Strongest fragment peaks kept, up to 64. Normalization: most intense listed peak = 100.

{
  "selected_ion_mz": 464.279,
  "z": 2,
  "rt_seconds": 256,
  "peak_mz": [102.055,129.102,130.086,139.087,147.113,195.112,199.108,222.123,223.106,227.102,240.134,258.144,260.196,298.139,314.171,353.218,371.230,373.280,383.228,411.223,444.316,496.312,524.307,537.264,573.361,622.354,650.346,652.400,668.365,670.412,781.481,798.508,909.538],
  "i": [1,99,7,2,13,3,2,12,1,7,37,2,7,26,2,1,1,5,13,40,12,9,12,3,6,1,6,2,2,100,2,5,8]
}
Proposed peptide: EKPEALIK 85%; EKPEALLK 15%
Mass alone cannot separate the I and L versions.
Mods: none; Elemental formula: C42H74N10O13; Intensity explained: 89%; Order not fixed by the main ion series: none
Marked peaks (first sequence):
- a1, 102.055
- y1-H2O, 129.102
- y1-NH3, 130.086
- y1, 147.113
- int. PE-CO, 199.108
- int. PE, 227.102
- b2-H2O, 240.134
- b2, 258.144
- y2, 260.196
- int. PEA, 298.139
- int. EAL, 314.171
- y3, 373.280
- int. PEAL, 411.223
- y4, 444.316
- int. PEALI, 524.307
- b5-H2O, 537.264
- y5, 573.361
- b6-H2O, 650.346
- y6-H2O, 652.400
- b6, 668.365
- y6, 670.412
- y7-NH3, 781.481
- y7, 798.508

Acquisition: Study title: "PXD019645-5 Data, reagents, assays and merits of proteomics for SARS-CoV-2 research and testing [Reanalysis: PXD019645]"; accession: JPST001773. The proteins underwent trypsin digestion. The spectra were recorded on Orbitrap Fusion Lumos.